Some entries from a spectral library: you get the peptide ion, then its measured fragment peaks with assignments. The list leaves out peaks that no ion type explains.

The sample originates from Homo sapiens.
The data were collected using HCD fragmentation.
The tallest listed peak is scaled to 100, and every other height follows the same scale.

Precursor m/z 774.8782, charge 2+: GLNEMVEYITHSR
102.055 / 20% [imm(E)]
104.053 / 10% [imm(M)]
110.071 / 42% [imm(H)]
136.076 / 23% [imm(Y)]
143.118 / 81% [a2]
171.113 / 31% [b2]
175.119 / 35% [y1]
201.123 / 10% [int(VE-CO)]
216.098 / 22% [int(NE-CO)]
226.083 / 20% [int(NE-H2O)]
228.135 / 8% [int(LN)]
229.118 / 16% [int(VE)]
239.114 / 13% [int(TH)]
244.093 / 70% [int(NE)]
262.151 / 25% [y2]
285.156 / 35% [b3]
357.176 / 7% [int(LNE)]
375.134 / 22% [int(NEM)]
382.185 / 13% [y3-NH3]
386.204 / 10% [a4]
397.171 / 8% [b4-NH3]
399.209 / 23% [y3]
414.198 / 20% [b4]
483.232 / 13% [y4-NH3]
500.258 / 43% [y4]
596.315 / 6% [y5-NH3]
613.344 / 24% [y5]
887.431 / 10% [y7-H2O]
905.448 / 100% [y7]
987.489 / 6% [y8-NH3]
1004.515 / 74% [y8]
1135.558 / 42% [y9]
1264.603 / 11% [y10]
Confidence: firm